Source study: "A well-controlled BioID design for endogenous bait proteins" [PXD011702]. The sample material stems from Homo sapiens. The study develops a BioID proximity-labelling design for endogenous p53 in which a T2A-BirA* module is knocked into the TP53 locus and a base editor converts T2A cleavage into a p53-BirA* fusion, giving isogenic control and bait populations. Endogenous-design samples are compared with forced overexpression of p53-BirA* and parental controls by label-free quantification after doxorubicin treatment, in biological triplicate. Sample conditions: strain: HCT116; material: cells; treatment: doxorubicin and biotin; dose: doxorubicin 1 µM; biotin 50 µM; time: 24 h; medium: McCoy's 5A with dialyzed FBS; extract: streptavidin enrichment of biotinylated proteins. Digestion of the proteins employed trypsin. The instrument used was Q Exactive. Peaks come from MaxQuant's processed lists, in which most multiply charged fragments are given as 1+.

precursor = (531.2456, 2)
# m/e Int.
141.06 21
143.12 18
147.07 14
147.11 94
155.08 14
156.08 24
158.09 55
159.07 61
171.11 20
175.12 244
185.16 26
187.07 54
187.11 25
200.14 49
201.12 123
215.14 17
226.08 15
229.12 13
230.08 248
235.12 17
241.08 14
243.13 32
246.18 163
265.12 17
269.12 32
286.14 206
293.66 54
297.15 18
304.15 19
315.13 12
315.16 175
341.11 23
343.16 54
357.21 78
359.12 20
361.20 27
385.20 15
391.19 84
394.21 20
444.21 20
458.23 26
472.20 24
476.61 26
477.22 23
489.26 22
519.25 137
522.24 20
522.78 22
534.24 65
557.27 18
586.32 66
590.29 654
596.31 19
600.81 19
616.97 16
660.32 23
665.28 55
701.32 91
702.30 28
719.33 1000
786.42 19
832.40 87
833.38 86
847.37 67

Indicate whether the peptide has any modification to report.
No, none to report.

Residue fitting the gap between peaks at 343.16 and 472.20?
The step is 129.04; glutamate (E) has residue mass 129.04 and matches it.

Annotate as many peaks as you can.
{"y1 +R": 175.12, "y3 +SE": 391.19, "y4 +Q": 519.25, "y5 +A": 590.29, "y6 +E": 719.33, "y7 +I": 832.40, "b3 +GGD": 230.08, "b4 +I": 343.16, "b5 +E": 472.20, "y1-NH3": 158.09, "y6-H2O": 701.32, "y6-NH3": 702.30, "a4": 315.16, "a5": 444.21, "precursor-H2O²⁺": 522.24, "DI-CO internal": 201.12, "IE-CO internal": 215.14, "DI internal": 229.12, "IE internal": 243.13, "GDI internal": 286.14}

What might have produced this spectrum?
GGDIEAQSER
Confidence: 0.99
Other candidates: none

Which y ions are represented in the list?
y1, y3, y4, y5, y6 and y7.

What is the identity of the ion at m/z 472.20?
The ion at m/z 472.20 is b5, corresponding to the first 5 residues (GGDIE), charge 1+.

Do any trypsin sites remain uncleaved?
No, none.

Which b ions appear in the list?
b3, b4 and b5.